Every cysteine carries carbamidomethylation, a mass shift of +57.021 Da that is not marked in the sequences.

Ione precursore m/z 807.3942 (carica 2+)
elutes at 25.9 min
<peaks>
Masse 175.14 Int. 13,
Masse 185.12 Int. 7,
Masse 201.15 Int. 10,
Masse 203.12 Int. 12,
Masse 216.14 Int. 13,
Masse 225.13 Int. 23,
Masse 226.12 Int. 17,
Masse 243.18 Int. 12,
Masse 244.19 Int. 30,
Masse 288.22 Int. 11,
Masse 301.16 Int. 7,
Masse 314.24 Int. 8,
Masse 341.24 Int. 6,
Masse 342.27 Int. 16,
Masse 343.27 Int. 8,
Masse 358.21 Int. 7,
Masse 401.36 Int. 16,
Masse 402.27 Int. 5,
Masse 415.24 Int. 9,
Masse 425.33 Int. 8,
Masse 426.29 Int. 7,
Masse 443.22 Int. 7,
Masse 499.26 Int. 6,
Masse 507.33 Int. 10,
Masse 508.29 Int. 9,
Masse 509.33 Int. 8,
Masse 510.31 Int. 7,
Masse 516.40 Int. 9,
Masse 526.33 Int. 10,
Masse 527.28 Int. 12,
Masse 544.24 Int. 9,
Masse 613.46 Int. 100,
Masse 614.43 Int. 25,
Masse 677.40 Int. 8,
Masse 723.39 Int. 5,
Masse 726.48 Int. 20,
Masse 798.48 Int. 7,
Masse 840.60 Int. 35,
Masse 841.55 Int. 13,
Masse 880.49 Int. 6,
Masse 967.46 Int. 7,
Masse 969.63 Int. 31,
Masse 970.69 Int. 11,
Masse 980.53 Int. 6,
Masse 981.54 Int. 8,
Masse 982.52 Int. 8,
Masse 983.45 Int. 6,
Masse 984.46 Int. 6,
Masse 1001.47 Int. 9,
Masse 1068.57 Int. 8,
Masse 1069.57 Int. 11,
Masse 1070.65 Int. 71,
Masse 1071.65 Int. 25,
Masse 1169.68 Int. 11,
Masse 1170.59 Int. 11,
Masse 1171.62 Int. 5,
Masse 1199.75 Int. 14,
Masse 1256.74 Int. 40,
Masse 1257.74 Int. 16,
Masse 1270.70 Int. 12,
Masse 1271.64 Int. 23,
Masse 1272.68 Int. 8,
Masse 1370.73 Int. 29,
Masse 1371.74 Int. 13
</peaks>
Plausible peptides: {"NENGETENLPDIIR": 0.99}
Formula: C66H108N20O27
Theoretical neutral mass: 1612.7693 Da
Mass error: +2.8 ppm
Intensity explained: 65%
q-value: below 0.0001
Protein match: DUF5343 domain-containing protein (Nmar_0614, A9A381)
Taxon: Nitrosopumilus maritimus
Neutral mass: 1612.774 Da
Order not fixed by the main ion series: N1-E2
Identified fragments:
175.14  y1 +R
288.22  y2 +I
401.36  y3 +I
516.40  y4 +D
613.46  y5 +P
726.48  y6 +L
840.60  y7 +N
969.63  y8 +E
1070.65  y9 +T
1199.75  y10 +E
1256.74  y11 +G
1370.73  y12 +N
244.19  b2 +NE
358.21  b3 +N
415.24  b4 +G
544.24  b5 +E
1001.47  b9
341.24  b3-NH3
526.33  b5-H2O
527.28  b5-NH3
984.46  b9-NH3
216.14  a2
798.48  precursor-H2O 2+
402.27  y3 isotope
614.43  y5 isotope
841.55  y7 isotope
970.69  y8 isotope
1071.65  y9 isotope
1257.74  y11 isotope
1371.74  y12 isotope

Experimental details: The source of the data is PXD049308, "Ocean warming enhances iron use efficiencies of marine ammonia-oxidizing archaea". The sample is from Nitrosopumilus maritimus SCM1. Cleavage enzyme: trypsin. Spectrometer: Orbitrap Fusion. Fragment tolerance: 0.5 m/z.